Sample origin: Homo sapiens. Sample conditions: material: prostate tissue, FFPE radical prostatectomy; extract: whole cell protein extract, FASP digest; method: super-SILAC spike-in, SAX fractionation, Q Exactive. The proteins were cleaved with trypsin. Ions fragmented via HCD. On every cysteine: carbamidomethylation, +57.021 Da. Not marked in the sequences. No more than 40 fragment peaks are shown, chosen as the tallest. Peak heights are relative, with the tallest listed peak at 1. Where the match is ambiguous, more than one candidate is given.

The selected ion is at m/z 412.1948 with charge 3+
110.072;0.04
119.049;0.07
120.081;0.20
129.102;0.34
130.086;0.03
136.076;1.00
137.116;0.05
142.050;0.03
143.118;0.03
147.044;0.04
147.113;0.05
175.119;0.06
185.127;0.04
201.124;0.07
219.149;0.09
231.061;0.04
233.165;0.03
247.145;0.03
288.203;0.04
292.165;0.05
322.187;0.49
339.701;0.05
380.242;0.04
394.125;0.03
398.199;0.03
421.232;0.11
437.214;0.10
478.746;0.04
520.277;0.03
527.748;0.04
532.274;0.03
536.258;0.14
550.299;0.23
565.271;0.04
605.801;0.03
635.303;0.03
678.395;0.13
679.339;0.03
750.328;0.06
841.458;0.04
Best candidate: YN(+0.98)DYKLDFR
Match probability: 90%
Elemental formula: C57H79N13O18 | Bonds covered: 8 of 8 | Protein: Serrate RNA effector molecule homolog (SRRT, Q9BXP5) | Residues: 172-180 | Organism: Homo sapiens | Precursor neutral mass: 1233.563 Da | Order not shown by the fragments: none
Assigned peaks:
110.072;0.04 ?
119.049;0.07 ?
120.081;0.20 immonium F
129.102;0.34 ?
130.086;0.03 ?
136.076;1.00 immonium Y
137.116;0.05 ?
142.050;0.03 ?
143.118;0.03 ?
147.044;0.04 ?
147.113;0.05 ?
175.119;0.06 y1
185.127;0.04 ?
201.124;0.07 ?
219.149;0.09 ?
231.061;0.04 int. N(+0.98)D
233.165;0.03 ?
247.145;0.03 ?
288.203;0.04 ?
292.165;0.05 int. YK
322.187;0.49 y2
339.701;0.05 y5^2+
380.242;0.04 ?
394.125;0.03 b3
398.199;0.03 ?
421.232;0.11 y6^2+
437.214;0.10 y3
478.746;0.04 y7^2+
520.277;0.03 int. DYKL
527.748;0.04 y8-17^2+
532.274;0.03 ?
536.258;0.14 y8^2+
550.299;0.23 y4
565.271;0.04 ?
605.801;0.03 ?
635.303;0.03 ?
678.395;0.13 y5
679.339;0.03 ?
750.328;0.06 ?
841.458;0.04 y6